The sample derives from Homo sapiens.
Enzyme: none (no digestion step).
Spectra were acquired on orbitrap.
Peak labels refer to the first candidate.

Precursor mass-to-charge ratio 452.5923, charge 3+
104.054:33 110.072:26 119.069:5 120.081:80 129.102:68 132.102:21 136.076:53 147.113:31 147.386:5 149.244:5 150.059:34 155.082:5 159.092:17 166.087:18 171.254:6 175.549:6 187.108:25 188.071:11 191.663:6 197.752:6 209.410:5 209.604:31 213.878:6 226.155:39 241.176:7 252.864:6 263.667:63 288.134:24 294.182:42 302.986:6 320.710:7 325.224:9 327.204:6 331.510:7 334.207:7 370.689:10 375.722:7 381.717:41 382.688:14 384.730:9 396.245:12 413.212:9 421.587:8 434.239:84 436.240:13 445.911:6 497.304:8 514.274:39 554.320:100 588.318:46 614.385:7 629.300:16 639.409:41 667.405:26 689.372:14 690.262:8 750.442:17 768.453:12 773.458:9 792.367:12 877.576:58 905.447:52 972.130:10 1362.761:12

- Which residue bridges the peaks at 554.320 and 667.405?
  For a gap of 113.085, the match is leucine or isoleucine (L/I), with residue mass 113.084.

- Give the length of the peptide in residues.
  The peptide is 11 residues long.

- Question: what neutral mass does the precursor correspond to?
  (m/z − 1.00728) × 3 = 1354.755 Da.

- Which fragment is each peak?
  y1 +M	150.059
y5	588.318
y6 +T	689.372
b4	554.320
b5 +L	667.405
b5++	334.207
b6 +T	768.453
b6++	384.730
b8++ +PK	497.304
b6-H2O	750.442
b6-H2O++	375.722
a5	639.409
int PKV	325.224
int TPK	327.204
imm. M	104.054
imm. H	110.072
imm. F	120.081

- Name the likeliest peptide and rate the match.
  HRFLLTPKVNM, probability 99%

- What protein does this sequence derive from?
  DnaJ homolog subfamily C member 13 (DNAJC13, O75165), residues 859 to 869.